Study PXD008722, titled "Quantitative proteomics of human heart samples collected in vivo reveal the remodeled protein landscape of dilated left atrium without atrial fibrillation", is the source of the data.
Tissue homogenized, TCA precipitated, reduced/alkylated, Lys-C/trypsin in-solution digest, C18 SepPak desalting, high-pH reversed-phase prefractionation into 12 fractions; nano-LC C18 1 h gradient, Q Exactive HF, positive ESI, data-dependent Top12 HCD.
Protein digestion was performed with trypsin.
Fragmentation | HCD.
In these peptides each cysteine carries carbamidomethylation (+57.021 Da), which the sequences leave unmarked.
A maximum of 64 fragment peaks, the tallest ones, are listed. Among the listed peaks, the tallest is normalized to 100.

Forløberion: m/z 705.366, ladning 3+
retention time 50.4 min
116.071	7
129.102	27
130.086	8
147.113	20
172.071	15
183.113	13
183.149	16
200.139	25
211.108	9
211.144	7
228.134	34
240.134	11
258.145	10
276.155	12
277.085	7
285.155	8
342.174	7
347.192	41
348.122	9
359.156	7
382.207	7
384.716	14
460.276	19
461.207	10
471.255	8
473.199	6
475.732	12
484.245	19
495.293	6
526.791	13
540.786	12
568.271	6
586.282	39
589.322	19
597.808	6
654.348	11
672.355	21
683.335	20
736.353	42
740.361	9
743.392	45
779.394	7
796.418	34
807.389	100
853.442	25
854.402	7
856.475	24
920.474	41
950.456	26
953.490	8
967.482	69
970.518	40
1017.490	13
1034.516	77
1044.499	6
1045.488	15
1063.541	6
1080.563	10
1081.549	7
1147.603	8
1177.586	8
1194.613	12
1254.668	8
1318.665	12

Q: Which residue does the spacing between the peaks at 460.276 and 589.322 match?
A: Peak-to-peak difference 129.046; matches glutamate (E), residue mass 129.043.

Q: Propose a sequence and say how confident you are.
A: LNKDDPIGNINLAM[+15.9949]EIAEK (very strong, 99%)

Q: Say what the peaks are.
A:
129.102	y1-18
130.086	y1-17
147.113	y1
172.071	internal GN
183.149	internal PI-28
200.139	a2
211.108	b2-17
211.144	internal PI
228.134	b2
258.145	y2-18
276.155	y2
277.085	internal M[+15.9949]E
285.155	internal IGN
342.174	b6^2+
347.192	y3
348.122	internal AM[+15.9949]E
359.156	internal KDD
382.207	internal PIGN
460.276	y4
461.207	internal LAM[+15.9949]E
471.255	b4
473.199	internal NKDD
475.732	b9-17^2+
484.245	b9^2+
495.293	internal PIGNI
540.786	b10^2+
568.271	b5-18
586.282	b5
589.322	y5
597.808	b11^2+
654.348	b12^2+
672.355	y6-64
683.335	b6
736.353	y6
743.392	y7-64
779.394	b7-17
796.418	b7
807.389	y7
853.442	b8
856.475	y8-64
920.474	y8
950.456	b9-17
967.482	b9
970.518	y9-64
1017.490	y9-17
1034.516	y9
1063.541	b10-17
1080.563	b10
1147.603	y10
1177.586	b11-17
1194.613	b11
1254.668	y12-64
1318.665	y12

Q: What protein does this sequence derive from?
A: Alpha-actinin-2 (ACTN2, P35609), residues 203 to 221.

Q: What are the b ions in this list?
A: b2, b4, b5, b6, b7, b8, b9, b10, b11 and b12.

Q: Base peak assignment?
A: m/z 807.389 is due to y7, that is, the last 7 residues (AMEIAEK), charge 1+.